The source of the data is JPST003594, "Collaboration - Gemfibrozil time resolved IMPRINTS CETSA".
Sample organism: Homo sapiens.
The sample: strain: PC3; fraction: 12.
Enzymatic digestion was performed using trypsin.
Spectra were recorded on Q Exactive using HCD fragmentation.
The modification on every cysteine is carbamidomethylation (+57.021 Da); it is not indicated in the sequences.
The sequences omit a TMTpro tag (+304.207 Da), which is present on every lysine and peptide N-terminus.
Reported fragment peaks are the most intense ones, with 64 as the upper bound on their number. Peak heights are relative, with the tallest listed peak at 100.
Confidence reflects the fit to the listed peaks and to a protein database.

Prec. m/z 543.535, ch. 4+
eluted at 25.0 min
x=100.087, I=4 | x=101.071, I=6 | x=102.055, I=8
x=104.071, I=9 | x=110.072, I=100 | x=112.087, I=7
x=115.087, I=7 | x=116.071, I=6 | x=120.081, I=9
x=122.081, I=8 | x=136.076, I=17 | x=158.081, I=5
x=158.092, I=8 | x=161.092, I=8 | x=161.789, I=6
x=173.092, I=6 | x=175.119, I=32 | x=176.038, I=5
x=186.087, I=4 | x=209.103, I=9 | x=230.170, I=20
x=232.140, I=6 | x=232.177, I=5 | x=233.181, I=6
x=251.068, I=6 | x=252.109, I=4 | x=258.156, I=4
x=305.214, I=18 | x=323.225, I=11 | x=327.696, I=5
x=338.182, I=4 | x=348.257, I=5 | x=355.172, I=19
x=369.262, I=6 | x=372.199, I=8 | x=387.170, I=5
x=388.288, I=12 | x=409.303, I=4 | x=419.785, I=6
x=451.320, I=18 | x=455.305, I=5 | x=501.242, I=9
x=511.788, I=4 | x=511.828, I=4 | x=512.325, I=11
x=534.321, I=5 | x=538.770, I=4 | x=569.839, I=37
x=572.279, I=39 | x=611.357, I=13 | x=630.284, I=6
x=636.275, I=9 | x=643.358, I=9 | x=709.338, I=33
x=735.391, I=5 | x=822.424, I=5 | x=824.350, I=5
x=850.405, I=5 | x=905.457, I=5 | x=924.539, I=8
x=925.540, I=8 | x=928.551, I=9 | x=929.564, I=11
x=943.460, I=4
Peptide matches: {"KTANDM[Oxidation]IHAENM[Oxidation]R": 0.99}
Calculated mass: 2170.1120 Da
Share of listed intensity explained: 55%
Bond coverage: 9 of 12
Taxon: Homo sapiens
Annotation:
102.055  Imm-E
110.072  Imm-H
112.087  Imm-R-NH3
158.092  y1-NH3
175.119  y1
258.156  y2-CH4SO
305.214  intact tag
355.172  y6-CH4SO++
369.262  b1++
372.199  y3-CH4SO
387.170  y6++
419.785  b2++
455.305  b3++
501.242  y4-CH4SO
512.325  b4++
569.839  b5++
572.279  y5-CH4SO
636.275  y5
643.358  b6++
709.338  y6-CH4SO
822.424  y7-CH4SO